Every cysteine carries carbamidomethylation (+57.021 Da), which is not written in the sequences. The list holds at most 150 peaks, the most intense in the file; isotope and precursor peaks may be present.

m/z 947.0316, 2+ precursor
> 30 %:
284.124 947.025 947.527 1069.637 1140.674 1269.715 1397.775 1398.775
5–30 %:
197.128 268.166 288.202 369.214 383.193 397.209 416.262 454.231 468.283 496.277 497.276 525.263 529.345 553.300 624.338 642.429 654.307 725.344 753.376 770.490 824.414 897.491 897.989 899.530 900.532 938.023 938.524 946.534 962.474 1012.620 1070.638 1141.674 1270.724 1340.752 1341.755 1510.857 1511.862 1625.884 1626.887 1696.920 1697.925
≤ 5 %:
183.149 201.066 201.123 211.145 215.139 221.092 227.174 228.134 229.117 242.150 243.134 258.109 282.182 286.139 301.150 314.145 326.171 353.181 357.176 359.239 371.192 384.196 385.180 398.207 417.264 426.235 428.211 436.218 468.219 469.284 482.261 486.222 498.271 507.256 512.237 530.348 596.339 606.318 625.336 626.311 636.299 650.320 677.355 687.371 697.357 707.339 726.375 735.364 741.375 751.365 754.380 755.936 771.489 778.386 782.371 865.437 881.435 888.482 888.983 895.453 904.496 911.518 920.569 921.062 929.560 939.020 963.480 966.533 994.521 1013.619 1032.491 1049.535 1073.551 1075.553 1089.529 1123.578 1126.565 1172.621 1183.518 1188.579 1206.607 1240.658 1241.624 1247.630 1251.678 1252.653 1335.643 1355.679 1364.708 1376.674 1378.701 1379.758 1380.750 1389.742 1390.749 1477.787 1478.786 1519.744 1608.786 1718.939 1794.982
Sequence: VPADLGAEAGLQ[Deamidated]QLLGALR
ID confidence: secure, 98%
PTMs: deamidation on Q12
Precursor mass error: +6.3 ppm
Protein: Sepiapterin reductase (SPR, P35270)
Residues: 66-84
Organism: Homo sapiens
Neutral mass: 1892.049 Da
Order not shown by the fragments: none
Ion assignments:
| m/z | ion |
|---|---|
| 197.128 | b2 |
| 201.123 | internal DL-CO |
| 215.139 | internal LQ[Deamidated]-CO |
| 227.174 | internal LL |
| 229.117 | internal DL |
| 242.150 | internal QL |
| 243.134 | internal LQ[Deamidated] |
| 258.109 | internal Q[Deamidated]Q |
| 268.166 | b3 |
| 284.124 | internal PAD |
| 286.139 | internal DLG |
| 288.202 | y2 |
| 357.176 | internal ADLG |
| 359.239 | y3 |
| 371.192 | internal LQ[Deamidated]Q |
| 383.193 | b4 |
| 384.196 | b4 isotope |
| 397.209 | internal PADL |
| 416.262 | y4 |
| 417.264 | y4 isotope |
| 428.211 | internal GLQ[Deamidated]Q |
| 454.231 | internal PADLG |
| 468.283 | a5 |
| 469.284 | a5 isotope |
| 496.277 | b5 |
| 525.263 | internal PADLGA |
| 529.345 | y5 |
| 530.348 | y5 isotope |
| 553.300 | b6 |
| 596.339 | a7 |
| 606.318 | b7-H2O |
| 624.338 | b7 |
| 625.336 | b7 isotope |
| 642.429 | y6 |
| 735.364 | b8-H2O |
| 753.376 | b8 |
| 754.380 | b8 isotope |
| 755.936 | y15^2 |
| 770.490 | y7 |
| 771.489 | y7 isotope |
| 824.414 | b9 |
| 881.435 | b10 |
| 888.482 | y18-H2O^2 |
| 888.983 | y18-H2O^2 isotope |
| 897.491 | y18^2 |
| 897.989 | y18^2 isotope |
| 899.530 | y8 |
| 900.532 | y8 isotope |
| 938.023 | precursor-H2O^2 |
| 938.524 | precursor-H2O^2 isotope |
| 939.020 | precursor-H2O^2 2nd isotope |
| 947.025 | precursor^2 |
| 947.527 | precursor^2 isotope |
| 994.521 | b11 |
| 1012.620 | y9 |
| 1013.619 | y9 isotope |
| 1069.637 | y10 |
| 1070.638 | y10 isotope |
| 1140.674 | y11 |
| 1141.674 | y11 isotope |
| 1269.715 | y12 |
| 1270.724 | y12 isotope |
| 1340.752 | y13 |
| 1341.755 | y13 isotope |
| 1364.708 | b14 |
| 1379.758 | y14-H2O |
| 1380.750 | y14-H2O isotope |
| 1397.775 | y14 |
| 1398.775 | y14 isotope |
| 1477.787 | b15 |
| 1478.786 | b15 isotope |
| 1510.857 | y15 |
| 1511.862 | y15 isotope |
| 1625.884 | y16 |
| 1626.887 | y16 isotope |
| 1696.920 | y17 |
| 1697.925 | y17 isotope |
| 1718.939 | b18 |

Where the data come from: Organism of origin: Homo sapiens. Recorded for this sample: run type: fraction series; material: cell lysate tryptic digest; method: 2D SCX-RP UHPLC-MS/MS, long gradients; fraction: SCX 20 mM salt step. The protease used was trypsin. Fragmentation was done with HCD.